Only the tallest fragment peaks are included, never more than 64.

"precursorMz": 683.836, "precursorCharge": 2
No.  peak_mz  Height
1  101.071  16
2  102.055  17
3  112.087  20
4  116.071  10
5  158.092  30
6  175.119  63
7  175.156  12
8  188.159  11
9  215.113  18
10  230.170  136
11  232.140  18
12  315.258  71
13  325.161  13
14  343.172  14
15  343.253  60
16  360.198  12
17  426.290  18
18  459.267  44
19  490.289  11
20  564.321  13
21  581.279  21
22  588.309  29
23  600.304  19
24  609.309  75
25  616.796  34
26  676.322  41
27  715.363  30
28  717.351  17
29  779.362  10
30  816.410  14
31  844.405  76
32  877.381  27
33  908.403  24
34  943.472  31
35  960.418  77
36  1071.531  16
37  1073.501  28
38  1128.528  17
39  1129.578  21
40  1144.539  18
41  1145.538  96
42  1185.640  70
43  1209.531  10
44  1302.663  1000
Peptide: (tmt)-LM(ox)C(cam)EEVQGR (almost certain, 99%)
Modified residues: a TMT 6/10/11-plex tag on the N-terminus, oxidation on M2 and carbamidomethylation on C3; Matched intensity: 37%; Bond coverage: 8 of 8; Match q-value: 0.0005; Protein: Small ribosomal subunit protein eS1 (v1g242621, A7S3J7); Residues: 85-93; Taxon: Nematostella vectensis; Stretches of unproven order: none
Peak assignments:
* 230.170 = cleaved tag
* 960.418 = y8-CH4SO
* 844.405 = b5-CH4SO
* 315.258 = a1
* 175.119 = y1
* 343.253 = b1
* 459.267 = y4
* 943.472 = b6-CH4SO
* 158.092 = y1-NH3
* 715.363 = b4-CH4SO
* 588.309 = y5
* 877.381 = y7
* 908.403 = b5
* 112.087 = imm(R-NH3)
* 215.113 = y2-NH3
* 232.140 = y2
* 426.290 = b2-CH4SO
* 102.055 = imm(E)
* 717.351 = y6
* 1071.531 = b7-CH4SO
* 101.071 = imm(Q)
* 343.172 = y3-NH3
* 360.198 = y3
* 490.289 = b2
* 779.362 = b4

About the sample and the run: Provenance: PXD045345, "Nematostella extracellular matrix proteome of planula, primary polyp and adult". Source organism: Nematostella vectensis. The protein sample was treated with trypsin for digestion. Mass spectrometer: Q Exactive.